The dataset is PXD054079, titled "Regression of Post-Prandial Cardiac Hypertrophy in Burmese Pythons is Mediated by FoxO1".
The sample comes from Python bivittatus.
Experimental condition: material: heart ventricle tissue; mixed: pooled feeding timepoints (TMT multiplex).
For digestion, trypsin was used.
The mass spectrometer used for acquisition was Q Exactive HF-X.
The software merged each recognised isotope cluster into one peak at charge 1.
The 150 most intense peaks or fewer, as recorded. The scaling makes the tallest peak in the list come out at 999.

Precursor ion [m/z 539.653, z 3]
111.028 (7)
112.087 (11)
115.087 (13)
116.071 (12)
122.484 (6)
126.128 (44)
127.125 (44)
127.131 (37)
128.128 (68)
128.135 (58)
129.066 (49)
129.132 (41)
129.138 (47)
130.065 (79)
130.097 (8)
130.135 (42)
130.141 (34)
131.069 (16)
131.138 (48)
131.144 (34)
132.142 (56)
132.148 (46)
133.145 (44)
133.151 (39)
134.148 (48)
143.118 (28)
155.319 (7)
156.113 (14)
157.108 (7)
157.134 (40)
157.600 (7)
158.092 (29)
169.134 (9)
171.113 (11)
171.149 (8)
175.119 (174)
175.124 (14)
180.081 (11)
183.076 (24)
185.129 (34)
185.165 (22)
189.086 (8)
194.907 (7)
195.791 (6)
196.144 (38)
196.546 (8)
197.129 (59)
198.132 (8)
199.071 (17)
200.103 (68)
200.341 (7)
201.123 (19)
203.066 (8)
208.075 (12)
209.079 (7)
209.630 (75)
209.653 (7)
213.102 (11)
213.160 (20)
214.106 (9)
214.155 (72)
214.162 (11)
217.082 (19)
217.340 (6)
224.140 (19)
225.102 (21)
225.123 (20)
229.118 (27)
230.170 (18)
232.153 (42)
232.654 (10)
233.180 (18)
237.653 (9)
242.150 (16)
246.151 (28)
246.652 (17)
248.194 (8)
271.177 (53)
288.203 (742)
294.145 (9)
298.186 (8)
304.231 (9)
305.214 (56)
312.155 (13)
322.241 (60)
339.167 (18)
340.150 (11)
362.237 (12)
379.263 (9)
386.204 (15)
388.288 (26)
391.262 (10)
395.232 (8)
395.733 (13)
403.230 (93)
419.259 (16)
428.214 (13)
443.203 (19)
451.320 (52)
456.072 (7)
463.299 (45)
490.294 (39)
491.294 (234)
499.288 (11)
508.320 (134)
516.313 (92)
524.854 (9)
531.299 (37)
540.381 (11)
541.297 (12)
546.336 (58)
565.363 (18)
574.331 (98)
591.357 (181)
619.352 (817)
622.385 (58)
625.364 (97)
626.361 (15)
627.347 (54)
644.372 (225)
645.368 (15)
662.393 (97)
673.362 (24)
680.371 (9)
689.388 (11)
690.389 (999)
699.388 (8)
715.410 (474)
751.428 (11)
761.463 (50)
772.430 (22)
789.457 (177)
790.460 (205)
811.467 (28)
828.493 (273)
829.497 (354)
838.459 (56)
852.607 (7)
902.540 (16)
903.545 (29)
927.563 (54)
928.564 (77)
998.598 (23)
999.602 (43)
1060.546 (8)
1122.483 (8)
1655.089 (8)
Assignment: [+304.2071]-WQAVLAQIDLR
Chance of being right: 99%
PTMs: a TMTpro tag on the N-terminus; Explained intensity: 71%; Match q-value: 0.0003; Protein's organism: Python bivittatus; Measured neutral mass: 1615.937 Da
Annotated peaks:
112.087: R-17 immonium
126.128: reporter
127.125: reporter
127.131: reporter
128.128: reporter
128.135: reporter
129.132: reporter
129.138: reporter
130.135: reporter
130.141: reporter
131.138: reporter
131.144: reporter
132.142: reporter
132.148: reporter
133.145: reporter
133.151: reporter
134.148: reporter
143.118: internal AV-28
157.108: y1-18
157.134: internal LA-28
158.092: y1-17
171.113: internal AV
175.119: y1
185.129: internal LA
185.165: internal VL-28
200.103: internal QA
201.123: internal ID-28
213.160: internal VL
214.155: internal QI-28
229.118: internal ID
242.150: internal QI
271.177: y2-17
288.203: y2
305.214: intact tag
386.204: y3-17
403.230: y3
428.214: internal AQID
463.299: a1
491.294: b1
499.288: y4-17
516.313: y4
591.357: a2
619.352: b2
627.347: y5-17
644.372: y5
662.393: a3
673.362: b3-17
690.389: b3
715.410: y6
761.463: a4
772.430: b4-17
789.457: b4
811.467: y7-17
828.493: y7
902.540: b5
927.563: y8
998.598: y9